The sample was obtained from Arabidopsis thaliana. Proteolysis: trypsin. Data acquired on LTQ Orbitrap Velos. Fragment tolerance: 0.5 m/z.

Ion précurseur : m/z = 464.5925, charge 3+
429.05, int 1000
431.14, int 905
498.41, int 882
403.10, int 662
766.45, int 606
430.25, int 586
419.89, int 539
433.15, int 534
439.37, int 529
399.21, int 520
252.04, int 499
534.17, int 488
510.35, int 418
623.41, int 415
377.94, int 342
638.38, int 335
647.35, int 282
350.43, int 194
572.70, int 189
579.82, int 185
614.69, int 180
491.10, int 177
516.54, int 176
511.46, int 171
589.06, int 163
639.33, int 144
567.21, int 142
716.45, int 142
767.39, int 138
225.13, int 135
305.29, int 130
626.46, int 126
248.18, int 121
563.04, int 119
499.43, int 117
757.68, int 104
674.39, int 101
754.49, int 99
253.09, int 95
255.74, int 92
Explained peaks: 248.18 = y2, 510.35 = y4, 255.74 = y4++, 638.38 = y5, 766.45 = y6, 399.21 = b4, 498.41 = b5, 626.46 = b6, 754.49 = b7, 377.94 = b7++, 572.70 = b10++, 623.41 = b11++, 225.13 = b2-H2O, 499.43 = b5 isotope, 511.46 = y4 isotope, 639.33 = y5 isotope, 767.39 = y6 isotope
Peptide candidates:
1. KNVGVQQQYVTK (0.99)
Modified residues: none
Formula: C61H102N18O19
Theoretical neutral mass: 1390.7569 Da
Precursor mass error: -0.9 ppm
Cleavages seen: 7 of 11
Order taken from the database: K1-G4, Y9-V10